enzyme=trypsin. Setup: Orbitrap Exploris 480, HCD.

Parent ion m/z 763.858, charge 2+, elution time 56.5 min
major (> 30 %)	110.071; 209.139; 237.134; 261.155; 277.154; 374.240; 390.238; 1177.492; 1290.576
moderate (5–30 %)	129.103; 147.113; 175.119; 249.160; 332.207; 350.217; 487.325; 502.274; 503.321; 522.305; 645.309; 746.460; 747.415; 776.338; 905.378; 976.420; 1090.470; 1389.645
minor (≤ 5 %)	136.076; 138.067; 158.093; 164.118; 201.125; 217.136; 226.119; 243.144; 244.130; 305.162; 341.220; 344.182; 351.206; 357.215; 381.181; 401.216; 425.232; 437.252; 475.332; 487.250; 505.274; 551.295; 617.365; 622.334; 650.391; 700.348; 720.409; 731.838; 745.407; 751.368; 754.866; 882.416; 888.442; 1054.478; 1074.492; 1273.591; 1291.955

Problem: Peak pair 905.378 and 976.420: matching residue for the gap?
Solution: The gap is 71.042, which matches alanine (A), residue mass 71.037.

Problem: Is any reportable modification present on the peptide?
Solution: The answer is no.

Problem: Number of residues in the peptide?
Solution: 13 residues long.

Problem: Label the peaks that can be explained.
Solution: y1 (175.119), y5 (645.309), y6 (776.338), y7 (905.378), y8 (976.420), y9 (1090.470), y10 (1177.492), y11 (1290.576), y12 (1389.645), b2 (237.134), b3 (350.217), b4 (437.252), b5 (551.295), b6 (622.334), b7 (751.368), b8 (882.416), y1-NH3 (158.093), b3-H2O (332.207), a2 (209.139), LS internal (201.125), imm(H) (110.071), imm(Y) (136.076)

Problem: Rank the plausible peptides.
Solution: HVLSNAEMGYSYR
Match confidence: near certain, 99%

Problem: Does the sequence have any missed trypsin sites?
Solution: There are none.

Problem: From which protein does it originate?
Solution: UDP-N-acetylenolpyruvoylglucosamine reductase (murB, Q1ME35, Rhizobium johnstonii), residues 171 to 183 (other genes whose proteins hold it: 1).

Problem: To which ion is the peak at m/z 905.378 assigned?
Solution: That peak, m/z 905.378, is y7: the last 7 residues (EMGYSYR), charge 1+.

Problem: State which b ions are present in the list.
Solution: b2, b3, b4, b5, b6, b7 and b8.